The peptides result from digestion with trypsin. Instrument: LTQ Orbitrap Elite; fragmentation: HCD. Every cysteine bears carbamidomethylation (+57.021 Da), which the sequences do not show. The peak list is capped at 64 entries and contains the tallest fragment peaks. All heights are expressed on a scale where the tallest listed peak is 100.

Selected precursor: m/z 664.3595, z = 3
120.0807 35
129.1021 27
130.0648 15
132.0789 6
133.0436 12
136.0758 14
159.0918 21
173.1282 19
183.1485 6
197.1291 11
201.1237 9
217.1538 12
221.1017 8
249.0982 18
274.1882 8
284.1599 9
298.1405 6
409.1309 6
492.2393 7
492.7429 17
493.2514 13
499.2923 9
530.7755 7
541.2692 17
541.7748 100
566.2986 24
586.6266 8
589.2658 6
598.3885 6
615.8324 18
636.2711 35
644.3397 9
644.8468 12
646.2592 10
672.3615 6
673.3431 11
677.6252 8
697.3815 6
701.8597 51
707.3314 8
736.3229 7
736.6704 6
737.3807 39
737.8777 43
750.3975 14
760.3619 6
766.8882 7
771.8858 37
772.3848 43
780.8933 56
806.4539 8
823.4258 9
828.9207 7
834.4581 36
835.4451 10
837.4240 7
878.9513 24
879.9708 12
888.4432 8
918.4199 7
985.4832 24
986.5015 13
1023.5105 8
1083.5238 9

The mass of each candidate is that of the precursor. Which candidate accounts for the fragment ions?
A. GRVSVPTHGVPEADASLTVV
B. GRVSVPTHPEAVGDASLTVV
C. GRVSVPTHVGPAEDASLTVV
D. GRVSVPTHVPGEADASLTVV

B.

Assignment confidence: 0.99
Peak identities:
- y(2), 217.1538
- int. SVP, 284.1599
- int. PEA, 298.1405
- b(5), 499.2923
- b(10)++, 530.7755
- b(11)++, 566.2986
- b(12)++, 615.8324
- b(13)++, 644.3397
- b(13)++ isotope, 644.8468
- b(14)++, 701.8597
- b(15)++, 737.3807
- y(15)-H2O++, 737.8777
- b(16)-H2O++, 771.8858
- b(16)-NH3++, 772.3848
- b(16)++, 780.8933
- b(17)-NH3++, 828.9207
- b(8), 834.4581
- b(17)++, 837.4240
- b(18)-H2O++, 878.9513